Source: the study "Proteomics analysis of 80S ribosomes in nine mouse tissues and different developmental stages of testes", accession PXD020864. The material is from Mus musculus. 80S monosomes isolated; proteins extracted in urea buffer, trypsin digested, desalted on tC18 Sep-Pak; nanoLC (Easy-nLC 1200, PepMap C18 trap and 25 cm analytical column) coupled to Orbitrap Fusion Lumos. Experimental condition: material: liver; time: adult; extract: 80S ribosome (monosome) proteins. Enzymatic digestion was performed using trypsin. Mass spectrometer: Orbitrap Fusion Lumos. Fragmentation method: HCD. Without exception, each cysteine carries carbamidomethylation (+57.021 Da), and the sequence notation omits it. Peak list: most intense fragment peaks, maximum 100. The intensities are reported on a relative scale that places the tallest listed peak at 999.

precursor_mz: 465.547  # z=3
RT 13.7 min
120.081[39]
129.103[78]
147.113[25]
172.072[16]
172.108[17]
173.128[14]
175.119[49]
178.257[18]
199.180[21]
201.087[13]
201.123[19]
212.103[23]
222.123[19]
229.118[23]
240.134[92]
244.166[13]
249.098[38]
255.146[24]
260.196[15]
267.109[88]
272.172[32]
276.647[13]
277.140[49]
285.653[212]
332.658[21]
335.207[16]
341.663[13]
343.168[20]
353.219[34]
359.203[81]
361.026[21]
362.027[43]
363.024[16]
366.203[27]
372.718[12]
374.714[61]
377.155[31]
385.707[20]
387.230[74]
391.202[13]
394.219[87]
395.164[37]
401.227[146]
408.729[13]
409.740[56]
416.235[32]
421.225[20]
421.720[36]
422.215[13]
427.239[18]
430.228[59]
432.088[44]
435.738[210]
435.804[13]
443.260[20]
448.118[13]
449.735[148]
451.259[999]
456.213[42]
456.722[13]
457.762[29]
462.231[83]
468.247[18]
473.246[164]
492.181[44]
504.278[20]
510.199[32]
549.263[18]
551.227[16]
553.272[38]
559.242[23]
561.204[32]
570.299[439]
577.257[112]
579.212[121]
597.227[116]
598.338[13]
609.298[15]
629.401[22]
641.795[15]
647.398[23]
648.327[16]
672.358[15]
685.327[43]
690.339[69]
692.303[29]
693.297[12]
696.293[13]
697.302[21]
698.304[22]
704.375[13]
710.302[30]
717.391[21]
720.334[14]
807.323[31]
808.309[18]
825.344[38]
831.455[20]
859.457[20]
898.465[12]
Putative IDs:
1. EHQDSLDPNSPR (prob. 99%)
Modified residues: none; Formula: C56H87N19O23; Monoisotopic mass: 1393.6222 Da; Share of listed intensity explained: 34%; Backbone bonds with an ion: 10 of 11; Species: Mus musculus; Observed mass: 1393.619 Da; Residues whose order the peaks leave open: E1-H2
Peak identities: {"175.119": "y1", "249.098": "b2-H2O", "255.146": "y2-NH3", "267.109": "b2", "272.172": "y2", "276.647": "y5-H2O²⁺", "277.140": "y5-NH3²⁺", "285.653": "y5²⁺", "343.168": "y6²⁺", "359.203": "y3", "377.155": "b3-H2O", "395.164": "b3", "473.246": "y4", "492.181": "b4-H2O", "510.199": "b4", "553.272": "y5-NH3", "570.299": "y5", "579.212": "b5-H2O", "597.227": "b5", "685.327": "y6", "692.303": "b6-H2O", "807.323": "b7-H2O", "808.309": "b7-NH3", "825.344": "b7"}